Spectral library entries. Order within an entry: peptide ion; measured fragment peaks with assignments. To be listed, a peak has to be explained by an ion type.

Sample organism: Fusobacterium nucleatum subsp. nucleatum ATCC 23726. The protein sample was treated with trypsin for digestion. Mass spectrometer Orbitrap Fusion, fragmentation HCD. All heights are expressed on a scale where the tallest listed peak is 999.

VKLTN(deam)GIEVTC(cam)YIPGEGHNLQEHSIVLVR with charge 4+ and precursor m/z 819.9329
1379.681[71] (b12), 1307.745[149] (y11), 1216.624[77] (b11)
1193.700[117] (y10), 1080.615[144] (y9), 1056.598[54] (b10)
1038.585[41] (b10-18), 955.548[61] (b9), 952.559[116] (y8)
949.515[36] (y17^2+), 892.975[999] (y16^2+), 884.467[238] (y16-17^2+)
856.480[113] (b8), 844.449[93] (y15^2+), 823.517[151] (y7)
815.938[37] (y14^2+), 807.431[38] (y14-17^2+), 751.416[68] (y13^2+)
727.437[39] (b7), 722.906[81] (y12^2+), 686.457[122] (y6)
654.377[36] (y11^2+), 599.425[56] (y5), 595.653[157] (y16^3+)
592.249[55] (int(PGEGHN)), 486.341[59] (y4), 478.205[90] (int(PGEGH))
425.149[36] (int(TC(cam)Y)), 387.272[59] (y3), 324.102[33] (int(C(cam)Y))
300.155[42] (int(GIE)), 296.106[41] (int(C(cam)Y-28)), 284.125[40] (int(PGE))
228.171[33] (b2), 228.134[46] (int(NL)), 215.139[78] (int(LT))
213.160[37] (int(IV)), 201.123[49] (int(VT)), 200.139[38] (int(NL-28))
187.144[49] (int(LT-28)), 185.165[37] (int(IV-28)), 175.119[143] (y1)
173.128[39] (int(VT-28)), 171.113[54] (int(GI))
Probability correct: 0.90

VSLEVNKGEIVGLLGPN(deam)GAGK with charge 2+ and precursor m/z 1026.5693
1623.910[55] (y17), 1524.839[171] (y16), 1508.858[53] (b15)
1451.842[51] (b14), 1410.798[126] (y15), 1338.765[61] (b13)
1282.701[404] (y14), 1264.697[52] (y14-18), 1225.680[159] (b12)
1168.658[63] (b11), 1096.638[130] (y12), 1069.589[137] (b10)
983.554[306] (y11), 956.506[200] (b9), 884.485[539] (y10)
827.464[193] (b8), 810.440[60] (b8-17), 809.455[55] (b8-18)
714.380[446] (y8), 705.903[53] (y15^2+), 642.353[61] (b6)
601.296[999] (y7), 544.274[686] (y6), 528.303[72] (b5)
500.309[55] (a5), 456.247[62] (int(LEVN)), 447.221[389] (y5)
430.194[62] (y5-17), 429.235[581] (b4), 429.209[62] (int(NKGE))
411.225[116] (b4-18), 401.240[111] (a4), 398.168[92] (int(PN(deam)GAG))
342.204[97] (int(LEV)), 341.219[60] (int(GLLG)), 341.146[63] (int(PN(deam)GA))
332.193[850] (y4), 330.166[260] (int(SLE)), 300.192[55] (b3)
300.156[64] (int(GEI)), 282.182[340] (b3-18), 275.172[169] (y3)
270.109[100] (int(GPN(deam))), 243.146[123] (int(NK)), 243.134[242] (int(LE))
229.119[122] (int(EV)), 215.139[71] (int(LE-28)), 204.135[237] (y2)
201.124[220] (int(SL)), 187.108[120] (b2), 186.124[105] (y2-18)
173.129[64] (int(SL-28)), 171.113[51] (int(GL)), 169.097[57] (b2-18)
Probability correct: 0.99